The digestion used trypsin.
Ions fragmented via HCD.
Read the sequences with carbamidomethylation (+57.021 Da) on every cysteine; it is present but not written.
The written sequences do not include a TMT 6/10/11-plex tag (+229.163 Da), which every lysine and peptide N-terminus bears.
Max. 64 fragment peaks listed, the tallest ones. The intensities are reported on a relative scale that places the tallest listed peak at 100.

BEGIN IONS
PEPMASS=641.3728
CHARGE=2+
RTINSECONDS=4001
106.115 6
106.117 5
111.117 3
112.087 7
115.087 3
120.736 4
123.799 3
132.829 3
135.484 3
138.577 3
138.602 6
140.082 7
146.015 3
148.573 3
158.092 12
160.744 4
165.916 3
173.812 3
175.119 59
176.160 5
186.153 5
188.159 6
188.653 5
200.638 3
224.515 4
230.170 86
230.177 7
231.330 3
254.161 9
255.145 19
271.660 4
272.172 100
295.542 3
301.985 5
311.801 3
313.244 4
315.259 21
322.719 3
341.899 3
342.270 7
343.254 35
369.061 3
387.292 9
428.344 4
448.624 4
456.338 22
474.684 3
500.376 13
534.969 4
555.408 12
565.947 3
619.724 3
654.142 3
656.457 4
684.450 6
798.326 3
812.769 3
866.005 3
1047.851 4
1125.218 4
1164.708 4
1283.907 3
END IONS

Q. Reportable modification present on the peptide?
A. None to report.

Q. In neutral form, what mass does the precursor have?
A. It is 1280.731 Da, since (m/z − 1.00728) × 2 gives that value.

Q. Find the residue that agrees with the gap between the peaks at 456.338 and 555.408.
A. The spacing of 99.070 matches valine (V), whose residue mass is 99.068.

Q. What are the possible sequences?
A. IIVEPNDPR
Conf.: 98%

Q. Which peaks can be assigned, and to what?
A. 175.119 = y1; 272.172 = y2; 343.254 = b1; 456.338 = b2; 555.408 = b3; 684.450 = b4; 158.092 = y1-NH3; 254.161 = y2-H2O; 255.145 = y2-NH3; 315.259 = a1; 428.344 = a2; 656.457 = a4; 112.087 = imm R-NH3; 230.170 = whole tag

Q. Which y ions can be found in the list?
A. y1 and y2.

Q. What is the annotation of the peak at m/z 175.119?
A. The m/z 175.119 peak is y1, meaning the last residue (R), charge 1+.

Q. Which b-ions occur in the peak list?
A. b1, b2, b3 and b4.

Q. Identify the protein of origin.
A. Rho GDP-dissociation inhibitor 3 (RhoGDI, Q9VW59), residues 59 to 67.